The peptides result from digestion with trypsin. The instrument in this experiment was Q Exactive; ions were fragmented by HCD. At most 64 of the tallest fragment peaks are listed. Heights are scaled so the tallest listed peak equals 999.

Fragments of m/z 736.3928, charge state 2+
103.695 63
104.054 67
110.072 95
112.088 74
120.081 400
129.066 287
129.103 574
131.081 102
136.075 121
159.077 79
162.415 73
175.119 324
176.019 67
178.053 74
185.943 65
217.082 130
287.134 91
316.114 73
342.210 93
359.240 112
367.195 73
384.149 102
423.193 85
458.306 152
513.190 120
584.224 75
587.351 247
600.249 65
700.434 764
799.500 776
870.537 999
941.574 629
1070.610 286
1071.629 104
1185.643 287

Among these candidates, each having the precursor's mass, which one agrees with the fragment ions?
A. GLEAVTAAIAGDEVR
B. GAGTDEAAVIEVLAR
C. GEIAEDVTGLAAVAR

B, which is GAGTDEAAVIEVLAR.

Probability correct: 0.99
Interpreted peaks:
175.119  y1
359.240  y3
458.306  y4
587.351  y5
700.434  y6
799.500  y7
870.537  y8
941.574  y9
1070.610  y10
1185.643  y11
129.066  b2
287.134  b4
342.210  y3-NH3
384.149  b5-H2O
513.190  b6-H2O
584.224  b7-H2O
131.081  internal GT-CO
159.077  internal GT
217.082  internal TD
316.114  internal DEA
112.088  R-NH3 immonium